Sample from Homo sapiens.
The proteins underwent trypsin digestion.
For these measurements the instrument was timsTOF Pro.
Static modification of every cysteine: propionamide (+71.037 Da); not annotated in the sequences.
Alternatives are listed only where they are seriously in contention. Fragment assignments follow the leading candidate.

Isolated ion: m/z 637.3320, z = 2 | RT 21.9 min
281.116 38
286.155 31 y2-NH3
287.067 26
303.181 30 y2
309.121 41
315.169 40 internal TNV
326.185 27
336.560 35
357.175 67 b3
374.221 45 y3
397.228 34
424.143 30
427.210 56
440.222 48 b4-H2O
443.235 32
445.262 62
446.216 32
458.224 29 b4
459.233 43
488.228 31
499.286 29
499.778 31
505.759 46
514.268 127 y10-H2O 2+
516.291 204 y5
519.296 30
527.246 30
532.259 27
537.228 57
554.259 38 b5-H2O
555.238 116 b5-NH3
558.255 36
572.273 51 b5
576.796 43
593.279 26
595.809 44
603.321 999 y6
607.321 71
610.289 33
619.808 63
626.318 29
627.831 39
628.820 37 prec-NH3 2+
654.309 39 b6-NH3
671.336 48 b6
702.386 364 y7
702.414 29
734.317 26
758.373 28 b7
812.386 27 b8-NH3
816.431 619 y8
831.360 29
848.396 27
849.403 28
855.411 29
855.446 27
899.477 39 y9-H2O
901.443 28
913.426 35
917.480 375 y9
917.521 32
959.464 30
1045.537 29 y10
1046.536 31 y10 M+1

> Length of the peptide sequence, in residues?
12 residues in total.

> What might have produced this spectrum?
LDQTNVSAAAQR
ID confidence: 99%

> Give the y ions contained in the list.
y2, y3, y5, y6, y7, y8, y9 and y10.

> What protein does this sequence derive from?
Heterogeneous nuclear ribonucleoprotein U (HNRNPU, Q00839), residues 579 to 590.

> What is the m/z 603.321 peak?
The signal at m/z 603.321 is annotated y6: the last 6 residues (SAAAQR), charge 1+.